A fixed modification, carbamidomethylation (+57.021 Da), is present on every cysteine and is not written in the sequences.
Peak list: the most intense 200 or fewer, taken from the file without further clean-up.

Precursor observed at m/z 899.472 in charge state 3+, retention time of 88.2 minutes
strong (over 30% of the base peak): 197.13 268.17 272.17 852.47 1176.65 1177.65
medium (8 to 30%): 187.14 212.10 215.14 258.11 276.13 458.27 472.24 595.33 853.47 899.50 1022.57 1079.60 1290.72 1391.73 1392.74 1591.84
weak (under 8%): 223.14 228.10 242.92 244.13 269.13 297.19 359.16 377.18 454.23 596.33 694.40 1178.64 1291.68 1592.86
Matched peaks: a2 (187.14), b2-H2O (197.13), internal-NP (212.10), b2 (215.14), internal-TAA (244.13), internal-AAD (258.11), b3-H2O (268.17), y2 (272.17), internal-FQ (276.13), internal-TAAD (359.16), b5-H2O (454.23), y4 (458.27), b5 (472.24), y5 (595.33), y5 isotope (596.33), y6 (694.40), y8 (852.47), y8 isotope (853.47), y10 (1022.57), y11 (1079.60), y12 (1176.65), y12 isotope (1177.65), y14 (1391.73), y14 isotope (1392.74), y16 (1591.84)
ID: LTAADFQGTTVSLTNPGGIGTVHSVPR (confidence 0.50); alternatively LTAADFQGTSISLTNPGGIGTVHSVPR (confidence 0.40)
More than one sequence is compatible with the scan.

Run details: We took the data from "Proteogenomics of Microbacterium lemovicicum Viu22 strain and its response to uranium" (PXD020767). Source species: Microbacterium sp. LEw-1055. Sample conditions: strain: Viu22. The digesting enzyme was trypsin. Acquired on Q Exactive HF.